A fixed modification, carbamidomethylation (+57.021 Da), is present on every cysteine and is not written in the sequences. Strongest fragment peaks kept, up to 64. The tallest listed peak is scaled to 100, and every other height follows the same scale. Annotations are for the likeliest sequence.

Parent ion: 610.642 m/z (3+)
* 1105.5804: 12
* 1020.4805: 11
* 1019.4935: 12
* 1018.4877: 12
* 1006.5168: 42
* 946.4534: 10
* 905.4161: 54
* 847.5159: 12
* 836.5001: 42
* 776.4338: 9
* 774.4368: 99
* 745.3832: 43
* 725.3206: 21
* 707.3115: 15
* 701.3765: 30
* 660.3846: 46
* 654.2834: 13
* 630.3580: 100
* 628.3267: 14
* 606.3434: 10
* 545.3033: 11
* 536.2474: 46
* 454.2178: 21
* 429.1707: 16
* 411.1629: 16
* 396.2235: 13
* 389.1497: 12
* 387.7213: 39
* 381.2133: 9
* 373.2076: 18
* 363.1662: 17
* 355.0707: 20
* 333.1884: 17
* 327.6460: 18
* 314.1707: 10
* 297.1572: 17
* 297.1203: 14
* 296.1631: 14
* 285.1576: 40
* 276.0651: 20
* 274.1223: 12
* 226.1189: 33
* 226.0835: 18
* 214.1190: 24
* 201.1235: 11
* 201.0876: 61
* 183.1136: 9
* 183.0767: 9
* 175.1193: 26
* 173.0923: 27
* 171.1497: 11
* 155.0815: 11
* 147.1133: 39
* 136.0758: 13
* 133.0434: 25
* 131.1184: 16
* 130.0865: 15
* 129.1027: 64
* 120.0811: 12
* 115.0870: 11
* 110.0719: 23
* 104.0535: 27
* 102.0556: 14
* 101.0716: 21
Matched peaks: 101.0716 -> a1, 102.0556 -> immonium E, 104.0535 -> immonium M, 129.1027 -> y1-H2O, 130.0865 -> y1-NH3, 147.1133 -> y1, 226.0835 -> b2-NH3, 297.1203 -> b3-NH3, 297.1572 -> int PQA, 387.7213 -> y7++, 396.2235 -> int PQAV, 411.1629 -> b4-H2O, 429.1707 -> b4, 606.3434 -> y5, 628.3267 -> int PATETK, 654.2834 -> b6, 701.3765 -> y13++, 707.3115 -> b7-H2O, 725.3206 -> b7, 774.4368 -> y7, 1006.5168 -> y9, 1105.5804 -> y10
Leading candidate: QNADPQAVTMPATETKK
Confidence: very likely, 90%
Theoretical neutral mass: 1828.8989 Da
Share of listed intensity explained: 37%
Order not shown by the fragments: Q1-D4, P5-Q6, T9-M10, P11-A12, T13-K16

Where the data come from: The material is from Homo sapiens. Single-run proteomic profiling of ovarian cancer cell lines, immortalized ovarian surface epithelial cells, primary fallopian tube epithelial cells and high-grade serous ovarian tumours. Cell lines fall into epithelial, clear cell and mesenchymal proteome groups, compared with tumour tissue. Experimental condition: material: cell line; strain: TOV112D. Proteins were subjected to digestion with trypsin. Fragmentation used: HCD.